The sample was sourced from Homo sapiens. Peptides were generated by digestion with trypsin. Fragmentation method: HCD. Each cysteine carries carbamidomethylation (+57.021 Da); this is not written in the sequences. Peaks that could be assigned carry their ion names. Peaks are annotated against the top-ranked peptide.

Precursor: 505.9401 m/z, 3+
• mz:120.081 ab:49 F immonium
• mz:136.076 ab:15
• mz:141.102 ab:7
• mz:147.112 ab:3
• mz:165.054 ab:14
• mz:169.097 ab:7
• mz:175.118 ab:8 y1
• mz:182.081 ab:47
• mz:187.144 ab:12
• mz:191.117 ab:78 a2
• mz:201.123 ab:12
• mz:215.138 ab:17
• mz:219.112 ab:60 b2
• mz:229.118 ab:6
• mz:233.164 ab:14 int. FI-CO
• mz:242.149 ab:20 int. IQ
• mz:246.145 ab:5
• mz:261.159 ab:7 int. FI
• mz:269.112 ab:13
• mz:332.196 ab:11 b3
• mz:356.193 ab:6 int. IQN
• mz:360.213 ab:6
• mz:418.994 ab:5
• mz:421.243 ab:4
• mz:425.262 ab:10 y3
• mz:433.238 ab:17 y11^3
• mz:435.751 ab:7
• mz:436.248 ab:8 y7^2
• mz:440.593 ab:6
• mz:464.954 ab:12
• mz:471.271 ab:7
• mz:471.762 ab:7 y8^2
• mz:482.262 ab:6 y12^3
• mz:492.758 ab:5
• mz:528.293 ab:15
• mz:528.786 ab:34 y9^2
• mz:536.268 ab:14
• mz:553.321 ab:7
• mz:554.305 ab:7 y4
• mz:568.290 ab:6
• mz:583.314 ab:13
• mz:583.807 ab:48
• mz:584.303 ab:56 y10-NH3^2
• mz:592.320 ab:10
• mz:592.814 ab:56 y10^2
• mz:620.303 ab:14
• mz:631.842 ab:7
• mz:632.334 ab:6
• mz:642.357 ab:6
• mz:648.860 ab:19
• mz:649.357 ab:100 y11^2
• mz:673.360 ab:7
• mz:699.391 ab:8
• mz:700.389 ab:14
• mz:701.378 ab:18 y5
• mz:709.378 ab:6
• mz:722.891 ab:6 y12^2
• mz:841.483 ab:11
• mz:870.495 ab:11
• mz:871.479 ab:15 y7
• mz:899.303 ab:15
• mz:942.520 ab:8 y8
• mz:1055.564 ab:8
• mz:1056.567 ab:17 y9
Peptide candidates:
1. AFIQNAGLFQ[Deamidated]HLR - 60%
2. AFIQN[Deamidated]AGLFQHLR - 30%
3. AFIQ[Deamidated]NAGLFQHLR - 5%
Organism: Homo sapiens